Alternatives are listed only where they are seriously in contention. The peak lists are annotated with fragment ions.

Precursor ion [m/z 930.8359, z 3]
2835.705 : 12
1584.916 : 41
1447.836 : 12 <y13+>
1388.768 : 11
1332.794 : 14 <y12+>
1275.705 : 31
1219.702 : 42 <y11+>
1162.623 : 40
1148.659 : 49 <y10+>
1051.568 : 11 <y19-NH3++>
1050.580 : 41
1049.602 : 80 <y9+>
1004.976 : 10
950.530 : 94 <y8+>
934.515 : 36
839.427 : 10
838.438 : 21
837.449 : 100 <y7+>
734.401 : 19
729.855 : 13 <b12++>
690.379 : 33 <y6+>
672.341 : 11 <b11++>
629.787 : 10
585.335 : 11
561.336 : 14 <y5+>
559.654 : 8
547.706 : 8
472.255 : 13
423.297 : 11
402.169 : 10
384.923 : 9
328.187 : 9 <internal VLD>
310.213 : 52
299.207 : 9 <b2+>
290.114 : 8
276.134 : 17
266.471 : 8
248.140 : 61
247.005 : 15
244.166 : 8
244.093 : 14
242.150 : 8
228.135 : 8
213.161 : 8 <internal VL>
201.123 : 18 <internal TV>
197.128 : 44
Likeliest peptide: (+57.02)-IKEDEDDKTVLDLAVVLFETATLR
Confidence: 30%
Other possibilities: IK(+57.02)EDEDDKTVLDLAVVLFETATLR, probability 10%; none of these, probability 60%

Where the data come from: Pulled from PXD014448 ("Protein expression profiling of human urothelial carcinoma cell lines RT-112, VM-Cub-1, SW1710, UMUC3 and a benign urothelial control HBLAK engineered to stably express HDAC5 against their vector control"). Material from Homo sapiens was analysed. Recorded for this sample: strain: UM-UC-3; material: cultured cells; genotype: HDAC5 overexpression (lentiviral); health: urothelial carcinoma; medium: DMEM GlutaMAX with 10% fetal calf serum. For digestion, trypsin was used. Acquisition: HCD on Q Exactive.